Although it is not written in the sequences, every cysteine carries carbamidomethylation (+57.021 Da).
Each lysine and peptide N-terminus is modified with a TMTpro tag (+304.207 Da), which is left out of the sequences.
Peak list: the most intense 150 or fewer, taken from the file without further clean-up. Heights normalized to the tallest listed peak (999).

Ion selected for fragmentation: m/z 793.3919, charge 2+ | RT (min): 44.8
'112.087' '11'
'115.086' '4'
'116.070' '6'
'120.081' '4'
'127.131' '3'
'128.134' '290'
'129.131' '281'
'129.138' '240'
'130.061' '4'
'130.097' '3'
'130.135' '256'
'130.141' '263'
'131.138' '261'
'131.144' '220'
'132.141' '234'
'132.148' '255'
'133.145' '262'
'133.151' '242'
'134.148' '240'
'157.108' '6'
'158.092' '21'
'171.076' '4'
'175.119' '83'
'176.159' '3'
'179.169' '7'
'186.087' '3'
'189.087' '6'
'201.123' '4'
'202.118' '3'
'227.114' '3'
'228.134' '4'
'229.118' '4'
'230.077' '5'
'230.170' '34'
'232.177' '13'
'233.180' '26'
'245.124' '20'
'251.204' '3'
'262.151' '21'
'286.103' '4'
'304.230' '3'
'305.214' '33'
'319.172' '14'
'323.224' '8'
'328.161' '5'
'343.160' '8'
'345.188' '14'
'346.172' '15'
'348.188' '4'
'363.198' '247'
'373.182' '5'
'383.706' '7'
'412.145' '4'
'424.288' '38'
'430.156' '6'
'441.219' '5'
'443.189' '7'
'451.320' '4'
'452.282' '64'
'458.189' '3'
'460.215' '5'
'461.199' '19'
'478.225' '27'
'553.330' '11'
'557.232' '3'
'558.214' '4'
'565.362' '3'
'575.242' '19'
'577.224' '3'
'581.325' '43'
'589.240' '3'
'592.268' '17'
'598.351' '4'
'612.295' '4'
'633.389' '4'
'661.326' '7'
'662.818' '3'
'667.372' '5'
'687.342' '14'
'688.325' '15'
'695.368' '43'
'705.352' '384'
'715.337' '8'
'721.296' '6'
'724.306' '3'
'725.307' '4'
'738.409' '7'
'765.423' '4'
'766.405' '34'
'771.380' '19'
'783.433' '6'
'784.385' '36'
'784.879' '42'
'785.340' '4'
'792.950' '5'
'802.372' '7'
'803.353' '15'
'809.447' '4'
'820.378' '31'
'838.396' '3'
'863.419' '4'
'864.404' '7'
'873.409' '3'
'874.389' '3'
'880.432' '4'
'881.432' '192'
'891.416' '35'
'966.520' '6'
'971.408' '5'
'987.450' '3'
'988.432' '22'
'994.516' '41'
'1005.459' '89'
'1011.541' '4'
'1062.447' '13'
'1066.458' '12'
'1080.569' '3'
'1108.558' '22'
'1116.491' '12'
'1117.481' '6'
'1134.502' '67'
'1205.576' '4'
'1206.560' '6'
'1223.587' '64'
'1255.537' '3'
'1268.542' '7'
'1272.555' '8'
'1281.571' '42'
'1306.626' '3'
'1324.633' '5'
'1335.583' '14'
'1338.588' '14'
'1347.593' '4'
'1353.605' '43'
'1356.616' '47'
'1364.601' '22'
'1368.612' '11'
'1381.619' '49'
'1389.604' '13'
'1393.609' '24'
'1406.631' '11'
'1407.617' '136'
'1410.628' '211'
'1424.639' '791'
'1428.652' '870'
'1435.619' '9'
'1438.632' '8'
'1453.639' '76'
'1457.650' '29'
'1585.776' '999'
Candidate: FENADLNDTSR, probability 0.99
Theoretical neutral mass: 1584.7705 Da; Mass error: -0.8 ppm; Measured neutral mass: 1584.769 Da
Labelled peaks: 1585.776 = p, 705.352 = y6, 128.134 = reporter ion, 129.131 = reporter ion, 130.141 = reporter ion, 133.145 = reporter ion, 131.138 = reporter ion, 130.135 = reporter ion, 132.148 = reporter ion, 363.198 = y3, 133.151 = reporter ion, 134.148 = reporter ion, 129.138 = reporter ion, 132.141 = reporter ion, 131.144 = reporter ion, 881.432 = b5, 1005.459 = y9, 175.119 = y1, 1134.502 = y10, 452.282 = b1, 1223.587 = b8, 581.325 = b2, 695.368 = b3, 784.879 = p-NH3 2+, 994.516 = b6, 424.288 = a1, 784.385 = p-H2O 2+, 891.416 = y8, 766.405 = b4, 305.214 = cleaved tag, 820.378 = y7, 478.225 = y4, 988.432 = y9-NH3, 1108.558 = b7, 262.151 = y2, 158.092 = y1-NH3, 245.124 = y2-NH3, 575.242 = y5-NH3, 461.199 = y4-NH3, 592.268 = y5, 346.172 = y3-NH3, 688.325 = y6-NH3, 803.353 = y7-NH3, 687.342 = y6-H2O, 345.188 = y3-H2O, 1116.491 = y10-H2O, 112.087 = imm(R-NH3), 553.330 = a2, 343.160 = internal DLN, 864.404 = b5-NH3, 738.409 = a4, 802.372 = y7-H2O, 966.520 = a6, 157.108 = y1-H2O, 430.156 = internal ENAD, 1206.560 = b8-NH3, 1117.481 = y10-NH3, 667.372 = a3, 1324.633 = b9, 460.215 = y4-H2O, 863.419 = b5-H2O, 120.081 = imm(F), 1205.576 = b8-H2O, 1080.569 = a7, 458.189 = internal DLND, 873.409 = y8-H2O, 127.131 = reporter ion, 987.450 = y9-H2O, 1306.626 = b9-H2O, 874.389 = y8-NH3

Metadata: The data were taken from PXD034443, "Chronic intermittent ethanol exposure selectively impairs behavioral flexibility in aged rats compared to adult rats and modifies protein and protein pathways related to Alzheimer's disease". In terms of species, the sample is from Rattus norvegicus. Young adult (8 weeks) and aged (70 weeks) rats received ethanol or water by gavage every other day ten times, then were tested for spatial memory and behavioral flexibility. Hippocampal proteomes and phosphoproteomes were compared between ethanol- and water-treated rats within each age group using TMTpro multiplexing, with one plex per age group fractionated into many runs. Sample conditions: material: hippocampus; time: aged (70 weeks old at start); tmt mix: ethanol gavage and water gavage rats; fraction: 14. Digestion of the proteins employed trypsin. Measured on Q Exactive HF.